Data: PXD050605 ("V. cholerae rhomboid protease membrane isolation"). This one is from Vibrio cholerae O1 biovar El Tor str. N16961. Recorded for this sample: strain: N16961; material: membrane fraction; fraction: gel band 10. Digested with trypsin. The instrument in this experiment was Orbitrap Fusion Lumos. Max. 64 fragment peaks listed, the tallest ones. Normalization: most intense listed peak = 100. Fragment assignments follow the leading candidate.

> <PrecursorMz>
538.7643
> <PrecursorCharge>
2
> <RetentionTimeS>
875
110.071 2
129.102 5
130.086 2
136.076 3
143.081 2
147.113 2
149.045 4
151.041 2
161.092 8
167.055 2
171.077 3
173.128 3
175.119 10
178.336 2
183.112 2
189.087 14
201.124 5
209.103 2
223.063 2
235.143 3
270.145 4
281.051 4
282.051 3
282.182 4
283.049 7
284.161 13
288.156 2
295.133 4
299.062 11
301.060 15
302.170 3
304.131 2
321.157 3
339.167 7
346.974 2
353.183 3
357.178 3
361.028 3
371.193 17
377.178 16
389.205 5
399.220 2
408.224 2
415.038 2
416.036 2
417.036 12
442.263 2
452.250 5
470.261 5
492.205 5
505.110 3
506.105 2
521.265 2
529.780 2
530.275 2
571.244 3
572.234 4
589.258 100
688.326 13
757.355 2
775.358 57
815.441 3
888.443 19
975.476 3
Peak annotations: {"y1": 175.119, "y3": 377.178, "y4": 492.205, "y5": 589.258, "y5^2": 295.133, "y6": 688.326, "y7": 775.358, "y8": 888.443, "y9": 975.476, "b2": 189.087, "b3": 302.170, "b4": 389.205, "y5-H2O": 571.244, "y5-NH3": 572.234, "y7-H2O": 757.355, "b2-H2O": 171.077, "b3-H2O": 284.161, "b4-H2O": 371.193, "b5-H2O": 470.261, "a2": 161.092, "int. SI-CO": 173.128, "int. SI-H2O": 183.112, "int. SI": 201.124, "int. SIS-H2O": 270.145, "int. SIS": 288.156}
Call: TSISVPDSDR
Reliability: confident
Matched intensity: 70%; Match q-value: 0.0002; Measured neutral mass: 1075.514 Da